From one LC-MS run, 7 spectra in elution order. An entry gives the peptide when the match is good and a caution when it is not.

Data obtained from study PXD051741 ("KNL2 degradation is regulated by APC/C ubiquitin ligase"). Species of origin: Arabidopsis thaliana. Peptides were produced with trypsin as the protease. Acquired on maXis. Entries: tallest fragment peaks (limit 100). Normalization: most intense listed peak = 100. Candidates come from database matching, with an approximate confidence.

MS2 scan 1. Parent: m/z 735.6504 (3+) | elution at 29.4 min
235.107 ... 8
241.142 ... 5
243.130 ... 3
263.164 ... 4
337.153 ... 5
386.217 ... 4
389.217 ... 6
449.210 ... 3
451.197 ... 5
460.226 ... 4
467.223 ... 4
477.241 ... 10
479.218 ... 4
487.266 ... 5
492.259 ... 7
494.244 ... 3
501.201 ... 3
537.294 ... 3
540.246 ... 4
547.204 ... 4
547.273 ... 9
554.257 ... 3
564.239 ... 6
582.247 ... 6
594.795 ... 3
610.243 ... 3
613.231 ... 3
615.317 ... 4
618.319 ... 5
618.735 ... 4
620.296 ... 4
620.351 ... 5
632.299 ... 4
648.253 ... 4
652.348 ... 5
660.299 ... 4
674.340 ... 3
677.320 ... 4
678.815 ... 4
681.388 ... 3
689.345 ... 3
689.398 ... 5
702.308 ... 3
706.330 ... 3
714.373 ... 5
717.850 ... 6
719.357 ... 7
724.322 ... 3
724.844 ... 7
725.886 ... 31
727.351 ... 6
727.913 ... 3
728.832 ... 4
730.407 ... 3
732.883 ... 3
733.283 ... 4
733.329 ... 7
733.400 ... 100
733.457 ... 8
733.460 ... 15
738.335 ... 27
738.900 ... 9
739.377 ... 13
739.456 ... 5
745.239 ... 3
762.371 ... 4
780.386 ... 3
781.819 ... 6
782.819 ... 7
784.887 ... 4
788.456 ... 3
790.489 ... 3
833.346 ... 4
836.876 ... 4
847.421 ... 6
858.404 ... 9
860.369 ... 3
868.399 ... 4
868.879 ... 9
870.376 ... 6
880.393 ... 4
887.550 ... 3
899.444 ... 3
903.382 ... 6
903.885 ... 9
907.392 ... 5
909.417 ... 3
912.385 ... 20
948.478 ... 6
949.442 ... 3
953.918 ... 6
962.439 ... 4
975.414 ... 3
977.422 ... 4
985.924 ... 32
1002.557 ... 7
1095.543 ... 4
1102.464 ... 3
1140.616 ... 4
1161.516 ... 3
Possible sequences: {"AYFSATSAHTC(+57.02)TGDGN(+0.98)AM(+15.99)VAR": "75%"}
Peak assignments: 985.92 [y19++] | 912.39 [y18++] | 903.89 [y18-NH3++] | 868.88 [y17++] | 235.11 [b2+] | 492.26 [y4+] | 782.82 [y15++] | 903.38 [y18-H2O++] | 953.92 [y19-CH4SO++] | 451.20 [b4-H2O+] | 907.39 [y9+] | 833.35 [y16++] | 540.25 [b5+] | 977.42 [y19-NH3++] | 860.37 [y17-NH3++]

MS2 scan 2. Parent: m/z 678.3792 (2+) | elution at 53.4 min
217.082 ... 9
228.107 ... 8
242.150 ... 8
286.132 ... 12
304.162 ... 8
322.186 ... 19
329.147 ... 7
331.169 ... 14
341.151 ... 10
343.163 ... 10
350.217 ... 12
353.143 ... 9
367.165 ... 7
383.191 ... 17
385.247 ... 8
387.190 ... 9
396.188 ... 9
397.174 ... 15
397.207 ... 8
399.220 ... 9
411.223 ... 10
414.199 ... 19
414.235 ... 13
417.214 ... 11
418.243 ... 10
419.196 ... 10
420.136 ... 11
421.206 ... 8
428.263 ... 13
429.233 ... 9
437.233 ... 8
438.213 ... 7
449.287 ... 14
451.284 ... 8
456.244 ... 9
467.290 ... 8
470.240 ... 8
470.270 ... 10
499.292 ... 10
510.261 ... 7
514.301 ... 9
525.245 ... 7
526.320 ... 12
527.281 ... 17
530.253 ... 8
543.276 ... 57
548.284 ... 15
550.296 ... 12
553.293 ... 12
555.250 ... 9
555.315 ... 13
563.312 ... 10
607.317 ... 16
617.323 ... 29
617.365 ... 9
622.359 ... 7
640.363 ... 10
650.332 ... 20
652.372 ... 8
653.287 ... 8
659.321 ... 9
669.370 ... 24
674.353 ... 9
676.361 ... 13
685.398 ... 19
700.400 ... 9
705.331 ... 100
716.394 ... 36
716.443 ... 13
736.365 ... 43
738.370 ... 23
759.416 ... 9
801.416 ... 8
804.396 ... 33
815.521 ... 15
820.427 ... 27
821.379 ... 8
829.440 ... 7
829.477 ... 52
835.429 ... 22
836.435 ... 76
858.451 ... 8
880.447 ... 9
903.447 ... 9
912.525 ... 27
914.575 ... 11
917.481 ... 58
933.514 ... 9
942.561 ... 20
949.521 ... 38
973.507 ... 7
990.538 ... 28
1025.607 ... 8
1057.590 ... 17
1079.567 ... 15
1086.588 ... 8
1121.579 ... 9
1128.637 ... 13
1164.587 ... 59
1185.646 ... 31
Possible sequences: {"(+42.01)-KGADILVEALER": "85%"}
Mods: acetylation on the N-terminus
Molecular formula: C59H102N16O20
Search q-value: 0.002
Peak assignments: 829.48 [y7+] | 716.39 [y6+] | 1185.65 [y11+] | 617.32 [y5+] | 669.37 [precursor-H2O++] | 942.56 [y8+] | 414.20 [b4+] | 1057.59 [y9+] | 527.28 [b5+] | 397.17 [b4-NH3+] | 640.36 [b6+] | 470.27 [y4-H2O+] | 396.19 [b4-H2O+] | 304.16 [y2+] | 622.36 [b6-H2O+] | 510.26 [b5-NH3+]

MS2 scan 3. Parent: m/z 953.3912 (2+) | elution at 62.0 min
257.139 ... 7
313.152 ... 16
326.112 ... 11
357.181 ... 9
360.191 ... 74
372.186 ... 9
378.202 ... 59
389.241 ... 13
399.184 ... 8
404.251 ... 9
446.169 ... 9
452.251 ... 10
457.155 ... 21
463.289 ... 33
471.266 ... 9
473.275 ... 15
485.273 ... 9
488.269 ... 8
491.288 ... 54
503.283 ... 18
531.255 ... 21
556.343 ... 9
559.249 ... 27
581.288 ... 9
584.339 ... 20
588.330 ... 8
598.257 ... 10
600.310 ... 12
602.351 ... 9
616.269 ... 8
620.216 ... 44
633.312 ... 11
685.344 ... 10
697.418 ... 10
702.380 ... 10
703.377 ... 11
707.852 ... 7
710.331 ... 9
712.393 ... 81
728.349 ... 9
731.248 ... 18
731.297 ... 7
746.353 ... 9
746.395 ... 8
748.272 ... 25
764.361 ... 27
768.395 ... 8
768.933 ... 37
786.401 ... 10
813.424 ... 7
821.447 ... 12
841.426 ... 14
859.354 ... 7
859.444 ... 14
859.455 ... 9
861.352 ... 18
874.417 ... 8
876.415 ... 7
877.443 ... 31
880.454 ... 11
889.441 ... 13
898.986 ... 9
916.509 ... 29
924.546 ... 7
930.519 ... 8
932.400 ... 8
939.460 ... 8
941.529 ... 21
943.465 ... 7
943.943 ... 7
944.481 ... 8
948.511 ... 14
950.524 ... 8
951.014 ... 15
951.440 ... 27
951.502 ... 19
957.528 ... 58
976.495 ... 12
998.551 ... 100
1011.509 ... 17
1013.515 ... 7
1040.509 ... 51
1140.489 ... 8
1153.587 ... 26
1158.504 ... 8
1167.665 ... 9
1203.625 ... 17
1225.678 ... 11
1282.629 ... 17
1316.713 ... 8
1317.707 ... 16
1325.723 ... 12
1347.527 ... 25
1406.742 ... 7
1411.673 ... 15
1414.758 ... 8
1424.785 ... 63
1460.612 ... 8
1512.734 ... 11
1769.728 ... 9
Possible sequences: {"GSDWLGDQDAIQYMC(+47.98)R": "40%"}
Peak assignments: 620.22 [y4+] | 559.25 [b5+] | 748.27 [y5+] | 1347.53 [y11+] | 457.16 [y3+] | 531.26 [a5+] | 731.25 [y5-NH3+] | 861.35 [y6+] | 326.11 [y2+] | 598.26 [b6-H2O+] | 446.17 [b4+] | 616.27 [b6+] | 1460.61 [y12+] | 1158.50 [b11+] | 1140.49 [b11-H2O+] | 932.40 [y7+] | 731.30 [b7+] | 859.35 [b8+]

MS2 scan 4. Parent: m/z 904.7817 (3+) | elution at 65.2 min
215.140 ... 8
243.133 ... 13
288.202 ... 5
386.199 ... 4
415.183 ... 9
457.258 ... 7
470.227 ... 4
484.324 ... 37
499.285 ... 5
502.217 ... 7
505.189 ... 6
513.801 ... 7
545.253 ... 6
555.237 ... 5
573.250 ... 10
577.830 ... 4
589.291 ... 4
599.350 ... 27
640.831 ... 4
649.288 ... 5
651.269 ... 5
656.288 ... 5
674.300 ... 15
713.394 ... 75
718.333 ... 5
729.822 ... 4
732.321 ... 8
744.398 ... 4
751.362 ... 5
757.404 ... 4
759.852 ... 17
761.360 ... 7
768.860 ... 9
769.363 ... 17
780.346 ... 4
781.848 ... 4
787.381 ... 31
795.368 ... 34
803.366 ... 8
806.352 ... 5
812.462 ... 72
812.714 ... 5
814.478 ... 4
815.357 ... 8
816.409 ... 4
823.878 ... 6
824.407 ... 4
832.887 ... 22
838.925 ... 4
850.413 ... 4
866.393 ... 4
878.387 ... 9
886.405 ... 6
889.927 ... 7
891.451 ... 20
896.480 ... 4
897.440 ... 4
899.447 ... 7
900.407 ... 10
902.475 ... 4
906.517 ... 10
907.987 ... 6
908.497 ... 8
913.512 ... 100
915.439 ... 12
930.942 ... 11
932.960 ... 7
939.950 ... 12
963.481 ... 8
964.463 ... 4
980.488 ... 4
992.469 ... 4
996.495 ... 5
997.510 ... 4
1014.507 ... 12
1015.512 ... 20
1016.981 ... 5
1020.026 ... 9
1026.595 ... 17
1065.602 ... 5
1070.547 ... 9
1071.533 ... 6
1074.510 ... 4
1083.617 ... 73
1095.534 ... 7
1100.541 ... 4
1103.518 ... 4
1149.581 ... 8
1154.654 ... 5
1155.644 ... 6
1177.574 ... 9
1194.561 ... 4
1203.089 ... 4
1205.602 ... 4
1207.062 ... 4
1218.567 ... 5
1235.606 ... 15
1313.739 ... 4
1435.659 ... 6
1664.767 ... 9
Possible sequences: {"LEGDSATIQVYEETAGLTVNDPVLR with a sodium ion in place of a proton (+21.982 Da) (unlocalised)": "90%"}
Protein match: V-type proton ATPase catalytic subunit A (VHA-A, O23654)
Protein's organism: Arabidopsis thaliana
Peak assignments: 913.51 [y8+] | 713.39 [y6+] | 1083.62 [y10+] | 812.46 [y7+] | 484.32 [y4+] | 787.38 [b8+] | 599.35 [y5+] | 1026.60 [y9+] | 769.36 [b8-H2O+] | 1235.61 [y23++] | 674.30 [b7+] | 243.13 [b2+] | 1014.51 [b10+] | 915.44 [b9+] | 573.25 [b6+] | 415.18 [b4+] | 1177.57 [b11+] | 1020.03 [y18++] | 1070.55 [y19++] | 1149.58 [y21++] | 215.14 [a2+] | 963.48 [y17++] | 457.26 [y8++] | 899.45 [y16++] | 502.22 [b5+] | 513.80 [y9++] | 545.25 [a6+] | 656.29 [b7-H2O+] | 1154.65 [y11+] | 1065.60 [y10-H2O+] | 996.50 [b10-H2O+] | 288.20 [y2+] | 555.24 [b6-H2O+] | 896.48 [y8-NH3+] | 577.83 [y11++] | 897.44 [b9-H2O+]

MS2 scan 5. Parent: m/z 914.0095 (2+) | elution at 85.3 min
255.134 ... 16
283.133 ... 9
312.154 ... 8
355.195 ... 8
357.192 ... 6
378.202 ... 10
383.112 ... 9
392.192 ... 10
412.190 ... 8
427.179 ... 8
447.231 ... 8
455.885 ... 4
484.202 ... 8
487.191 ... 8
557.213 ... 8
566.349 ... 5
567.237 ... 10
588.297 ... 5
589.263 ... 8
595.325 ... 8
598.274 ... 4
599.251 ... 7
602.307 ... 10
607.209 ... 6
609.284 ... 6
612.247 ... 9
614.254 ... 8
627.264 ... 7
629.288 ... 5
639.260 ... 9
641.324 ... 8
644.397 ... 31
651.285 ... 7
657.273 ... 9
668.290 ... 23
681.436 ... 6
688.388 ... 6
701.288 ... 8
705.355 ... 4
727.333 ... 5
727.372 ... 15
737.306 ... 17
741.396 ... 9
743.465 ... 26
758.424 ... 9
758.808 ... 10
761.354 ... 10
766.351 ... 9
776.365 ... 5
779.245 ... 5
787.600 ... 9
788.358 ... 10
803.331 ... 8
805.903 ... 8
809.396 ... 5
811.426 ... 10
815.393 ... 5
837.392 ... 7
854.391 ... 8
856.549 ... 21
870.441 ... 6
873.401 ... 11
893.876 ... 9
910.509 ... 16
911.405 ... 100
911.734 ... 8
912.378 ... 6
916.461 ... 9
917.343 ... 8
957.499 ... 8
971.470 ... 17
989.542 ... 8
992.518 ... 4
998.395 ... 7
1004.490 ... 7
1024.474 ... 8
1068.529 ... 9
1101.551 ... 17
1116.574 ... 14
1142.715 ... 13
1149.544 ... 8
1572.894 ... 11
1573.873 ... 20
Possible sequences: {"(+26.02)-EVGDGTTSVVIVAAELLK": "40%"}
Peak assignments: 644.40 [y6+] | 743.47 [y7+] | 668.29 [b7-H2O+] | 856.55 [y8+] | 971.47 [b10+] | 255.13 [b2+] | 1572.89 [y16+] | 567.24 [b6-H2O+] | 758.42 [y15++] | 427.18 [b4+] | 854.39 [b9-H2O+] | 484.20 [b5+] | 312.15 [b3+]

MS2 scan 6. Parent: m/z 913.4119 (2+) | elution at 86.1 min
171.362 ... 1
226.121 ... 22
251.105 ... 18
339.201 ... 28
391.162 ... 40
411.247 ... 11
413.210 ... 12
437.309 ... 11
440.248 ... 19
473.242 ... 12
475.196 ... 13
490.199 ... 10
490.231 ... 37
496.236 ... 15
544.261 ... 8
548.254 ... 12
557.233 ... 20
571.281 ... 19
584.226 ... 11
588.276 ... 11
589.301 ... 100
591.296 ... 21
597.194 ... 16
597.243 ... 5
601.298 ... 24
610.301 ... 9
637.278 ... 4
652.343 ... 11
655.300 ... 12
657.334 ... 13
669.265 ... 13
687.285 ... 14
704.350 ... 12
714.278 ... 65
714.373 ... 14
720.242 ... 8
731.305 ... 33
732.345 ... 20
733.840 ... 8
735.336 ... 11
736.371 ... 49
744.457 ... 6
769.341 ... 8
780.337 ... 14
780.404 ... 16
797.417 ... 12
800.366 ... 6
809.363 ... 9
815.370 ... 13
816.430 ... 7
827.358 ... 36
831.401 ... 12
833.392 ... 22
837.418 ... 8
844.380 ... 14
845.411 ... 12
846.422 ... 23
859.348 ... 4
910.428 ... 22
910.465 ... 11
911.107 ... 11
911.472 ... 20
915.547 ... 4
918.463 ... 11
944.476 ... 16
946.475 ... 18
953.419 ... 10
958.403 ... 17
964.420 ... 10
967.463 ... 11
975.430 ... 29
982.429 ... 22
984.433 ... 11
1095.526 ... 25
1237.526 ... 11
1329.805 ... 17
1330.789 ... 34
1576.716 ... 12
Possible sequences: {"GNEMAEVLMDFPQLTM": "80%"}
Peak assignments: 589.30 [y5+] | 714.28 [b7-NH3+] | 736.37 [y6+] | 827.36 [b8-NH3+] | 731.31 [b7+] | 975.43 [b9+] | 339.20 [PQL internal] | 1095.53 [y9+] | 833.39 [y7-H2O+] | 982.43 [y8+] | 440.25 [PQLT internal] | 251.11 [y2+] | 958.40 [b9-NH3+] | 844.38 [b8+] | 473.24 [EVLM internal] | 1237.53 [b11+] | 964.42 [y8-H2O+]

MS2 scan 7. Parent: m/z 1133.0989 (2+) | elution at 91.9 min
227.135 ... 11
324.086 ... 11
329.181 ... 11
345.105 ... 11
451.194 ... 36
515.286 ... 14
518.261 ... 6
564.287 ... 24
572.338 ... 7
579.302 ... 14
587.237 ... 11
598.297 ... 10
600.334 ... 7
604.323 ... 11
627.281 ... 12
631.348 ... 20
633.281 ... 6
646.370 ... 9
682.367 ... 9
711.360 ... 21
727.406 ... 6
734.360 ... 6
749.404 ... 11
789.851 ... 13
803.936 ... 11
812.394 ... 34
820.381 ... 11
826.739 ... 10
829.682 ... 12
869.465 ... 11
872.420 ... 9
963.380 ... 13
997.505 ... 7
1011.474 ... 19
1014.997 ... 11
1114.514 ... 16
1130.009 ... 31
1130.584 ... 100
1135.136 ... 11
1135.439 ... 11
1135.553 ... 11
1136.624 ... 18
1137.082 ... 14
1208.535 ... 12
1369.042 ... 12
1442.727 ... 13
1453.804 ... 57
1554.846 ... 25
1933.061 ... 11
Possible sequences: {"(+42.01)-NFFLFTPLLPSVTNGTVEAR": "40%"}
Peak assignments: 1130.58 [y11+] | 1453.80 [y14+] | 451.19 [b3+] | 812.39 [b6+] | 1554.85 [y15+] | 564.29 [b4+] | 711.36 [b5+] | 727.41 [y14++]